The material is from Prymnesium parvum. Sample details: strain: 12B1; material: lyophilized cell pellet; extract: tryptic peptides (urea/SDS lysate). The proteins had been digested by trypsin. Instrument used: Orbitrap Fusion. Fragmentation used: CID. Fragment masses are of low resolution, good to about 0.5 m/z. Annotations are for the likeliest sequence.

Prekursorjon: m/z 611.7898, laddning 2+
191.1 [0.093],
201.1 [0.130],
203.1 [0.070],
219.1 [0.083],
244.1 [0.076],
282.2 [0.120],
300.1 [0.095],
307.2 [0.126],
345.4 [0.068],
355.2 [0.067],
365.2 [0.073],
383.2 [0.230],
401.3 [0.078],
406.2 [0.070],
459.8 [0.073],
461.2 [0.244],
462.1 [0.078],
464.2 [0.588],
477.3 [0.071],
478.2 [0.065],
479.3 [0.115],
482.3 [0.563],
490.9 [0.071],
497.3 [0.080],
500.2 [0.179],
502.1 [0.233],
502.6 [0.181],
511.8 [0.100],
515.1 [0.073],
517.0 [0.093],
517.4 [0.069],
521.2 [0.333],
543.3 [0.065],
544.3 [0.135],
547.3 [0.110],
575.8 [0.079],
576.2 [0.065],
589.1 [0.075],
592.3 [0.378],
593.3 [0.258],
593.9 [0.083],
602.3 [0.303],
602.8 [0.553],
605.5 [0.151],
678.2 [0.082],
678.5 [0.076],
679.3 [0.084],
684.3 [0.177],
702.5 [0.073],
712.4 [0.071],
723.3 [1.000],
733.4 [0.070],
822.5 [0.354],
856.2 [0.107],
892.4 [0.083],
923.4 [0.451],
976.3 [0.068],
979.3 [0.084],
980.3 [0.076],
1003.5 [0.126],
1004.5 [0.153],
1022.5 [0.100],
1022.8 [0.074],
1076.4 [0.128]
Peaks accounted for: y2 307.2 | y3 406.2 | y4 521.2 | y5 592.3 | y6 723.3 | y7 822.5 | y8 923.4 | y9 1022.5 | y9^2+ 511.8 | y10^2+ 547.3 | b2 201.1 | b3 300.1 | b4 401.3 | b5 500.2 | b7 702.5 | b10 1076.4 | y9-H2O 1004.5 | b3-H2O 282.2 | b4-H2O 383.2 | b5-H2O 482.3 | b7-H2O 684.3 | prec-H2O^2+ 602.8
Proposed sequence: EAVTVMADVC[Carbamidomethyl]K (0.99)
Chemical formula: C50H87N13O18S2
Monoisotopic mass: 1221.5733 Da
Bond coverage: 10 of 10
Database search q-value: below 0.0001
Protein: Pyruvate kinase (AB1Y20_006567, A0AB34IXT3)
Taxon: Prymnesium parvum
Observed mass: 1221.565 Da
Order not fixed by the main ion series: none